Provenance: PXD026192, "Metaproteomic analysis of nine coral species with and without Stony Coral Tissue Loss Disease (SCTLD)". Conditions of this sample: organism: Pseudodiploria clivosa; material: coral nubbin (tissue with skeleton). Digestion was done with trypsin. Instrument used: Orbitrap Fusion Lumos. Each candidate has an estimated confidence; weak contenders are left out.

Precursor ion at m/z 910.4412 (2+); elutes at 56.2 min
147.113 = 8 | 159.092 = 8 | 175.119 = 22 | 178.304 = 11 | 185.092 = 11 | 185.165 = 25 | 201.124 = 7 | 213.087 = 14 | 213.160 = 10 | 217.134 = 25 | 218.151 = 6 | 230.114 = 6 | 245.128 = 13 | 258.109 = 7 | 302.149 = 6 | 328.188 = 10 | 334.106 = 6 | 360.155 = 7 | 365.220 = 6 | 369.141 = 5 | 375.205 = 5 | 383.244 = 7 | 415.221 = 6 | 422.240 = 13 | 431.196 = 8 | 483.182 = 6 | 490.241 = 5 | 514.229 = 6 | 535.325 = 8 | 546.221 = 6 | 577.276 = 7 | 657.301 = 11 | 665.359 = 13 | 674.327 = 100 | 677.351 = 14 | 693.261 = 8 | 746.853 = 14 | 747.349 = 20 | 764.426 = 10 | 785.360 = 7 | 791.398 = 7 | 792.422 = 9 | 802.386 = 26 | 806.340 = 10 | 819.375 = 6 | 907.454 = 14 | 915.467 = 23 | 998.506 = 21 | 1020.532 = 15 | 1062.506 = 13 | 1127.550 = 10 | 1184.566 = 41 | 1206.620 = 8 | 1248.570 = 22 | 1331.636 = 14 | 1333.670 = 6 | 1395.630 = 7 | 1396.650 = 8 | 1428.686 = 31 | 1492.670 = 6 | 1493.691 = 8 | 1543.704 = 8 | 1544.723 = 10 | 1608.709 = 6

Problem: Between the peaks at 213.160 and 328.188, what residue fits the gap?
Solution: For a gap of 115.028, the match is aspartate (D), with residue mass 115.027.

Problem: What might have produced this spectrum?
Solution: LVDPFGEM[Oxidation]LQPSWER
Reliability: 99%

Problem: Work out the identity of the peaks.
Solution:
* 159.092 = W immonium
* 175.119 = y1
* 185.165 = a2
* 213.160 = b2
* 302.149 = internal PFG
* 328.188 = b3
* 334.106 = internal GEM[Oxidation]
* 360.155 = internal DPF
* 431.196 = internal PFGE
* 490.241 = y3
* 577.276 = y4
* 657.301 = y5-17
* 674.327 = y5
* 746.853 = y12(2+)
* 747.349 = y12(2+) isotope
* 785.360 = y6-17
* 802.386 = y6
* 915.467 = y7
* 998.506 = y8-64
* 1062.506 = y8
* 1127.550 = y9-64
* 1184.566 = y10-64
* 1248.570 = y10
* 1331.636 = y11-64
* 1395.630 = y11
* 1428.686 = y12-64

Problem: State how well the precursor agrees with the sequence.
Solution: The calculated m/z comes out at 910.4378, for an error of +3.7 ppm.

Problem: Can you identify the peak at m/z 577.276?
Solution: Peak m/z 577.276 -> y4: the last 4 residues (SWER), charge 1+.

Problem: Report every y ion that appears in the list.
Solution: y1, y3, y4, y5, y6, y7, y8, y10, y11 and y12.